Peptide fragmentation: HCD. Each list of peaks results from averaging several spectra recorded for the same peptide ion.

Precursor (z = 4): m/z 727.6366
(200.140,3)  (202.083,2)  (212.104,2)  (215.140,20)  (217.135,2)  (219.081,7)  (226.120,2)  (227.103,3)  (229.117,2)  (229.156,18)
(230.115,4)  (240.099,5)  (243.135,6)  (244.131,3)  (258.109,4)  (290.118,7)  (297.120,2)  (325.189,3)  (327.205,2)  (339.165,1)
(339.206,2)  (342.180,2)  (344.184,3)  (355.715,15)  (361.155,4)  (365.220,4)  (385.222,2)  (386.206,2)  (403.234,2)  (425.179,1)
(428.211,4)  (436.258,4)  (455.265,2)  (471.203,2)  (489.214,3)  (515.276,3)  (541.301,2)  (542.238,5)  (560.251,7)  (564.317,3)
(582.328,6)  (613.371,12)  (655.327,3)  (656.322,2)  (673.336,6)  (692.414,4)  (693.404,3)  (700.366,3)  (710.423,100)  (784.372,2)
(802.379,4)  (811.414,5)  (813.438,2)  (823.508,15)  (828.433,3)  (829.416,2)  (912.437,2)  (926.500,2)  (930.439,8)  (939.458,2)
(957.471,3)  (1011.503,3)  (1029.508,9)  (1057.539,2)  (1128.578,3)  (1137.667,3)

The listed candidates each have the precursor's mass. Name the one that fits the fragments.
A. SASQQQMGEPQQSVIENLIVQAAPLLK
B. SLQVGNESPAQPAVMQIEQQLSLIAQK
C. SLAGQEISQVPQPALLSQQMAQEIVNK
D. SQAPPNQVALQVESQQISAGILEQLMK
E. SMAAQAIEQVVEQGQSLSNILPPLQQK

E, which is SMAAQAIEQVVEQGQSLSNILPPLQQK. For the b and y ions, the match counts are 0 for A, 1 for B, 0 for C, 0 for D and 16 for E.

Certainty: 0.99
Matched peaks:
- int(SN), 202.083
- int(IE-CO), 215.140
- b2, 219.081
- int(VE), 229.117
- int(EQ-CO), 230.115
- int(EQ-H2O), 240.099
- int(IE), 243.135
- int(EQ), 258.109
- b3, 290.118
- int(QVV), 327.205
- int(PLQ), 339.206
- int(AAQA), 342.180
- y6(2+), 355.715
- b4, 361.155
- y3-H2O, 385.222
- y3-NH3, 386.206
- y3, 403.234
- int(PPLQ), 436.258
- b5-H2O, 471.203
- b5, 489.214
- b6-H2O, 542.238
- b6, 560.251
- int(PPLQQ), 564.317
- y5, 613.371
- b7-H2O, 655.327
- b7-H2O isotope, 656.322
- b7, 673.336
- y6, 710.423
- b8-H2O, 784.372
- b8, 802.379
- y7, 823.508
- b9-H2O, 912.437
- b9, 930.439
- b10-H2O, 1011.503
- b10, 1029.508
- b11, 1128.578
- y10, 1137.667